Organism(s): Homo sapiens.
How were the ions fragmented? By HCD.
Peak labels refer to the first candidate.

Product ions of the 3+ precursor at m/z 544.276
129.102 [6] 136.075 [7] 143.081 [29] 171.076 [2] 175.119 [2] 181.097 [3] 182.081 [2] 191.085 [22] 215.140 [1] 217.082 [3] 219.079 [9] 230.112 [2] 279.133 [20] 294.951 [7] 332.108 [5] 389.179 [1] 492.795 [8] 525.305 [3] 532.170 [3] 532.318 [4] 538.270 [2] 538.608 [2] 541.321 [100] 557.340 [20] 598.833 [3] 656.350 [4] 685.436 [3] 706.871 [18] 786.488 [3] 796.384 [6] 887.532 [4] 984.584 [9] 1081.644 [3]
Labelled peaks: {"y1 +R": 175.119, "y5": 557.340, "y6 +K": 685.436, "y7 +T": 786.488, "y8 +T": 887.532, "y9 +P": 984.584, "y9 2+": 492.795, "y10 +P": 1081.644, "y10 2+": 541.321, "y11 2+ +D": 598.833, "y12 2+ +D": 656.350, "y13 2+ +T": 706.871, "b2 +SM": 219.079, "y10-H2O 2+": 532.318, "b5-H2O": 532.170, "a2": 191.085, "precursor-H2O 3+": 538.270, "int(LT)": 215.140, "int(TD)": 217.082, "int(TDD)": 332.108, "int(PPTTK)": 525.305, "precursor-H2O 3+ isotope": 538.608}
Assignment: SMTDDPPTTKPLTAR - very high, 99%
Mods: none
Chemical formula: C68H115N19O25S
Intensity explained: 73%
Neutral mass: 1629.806 Da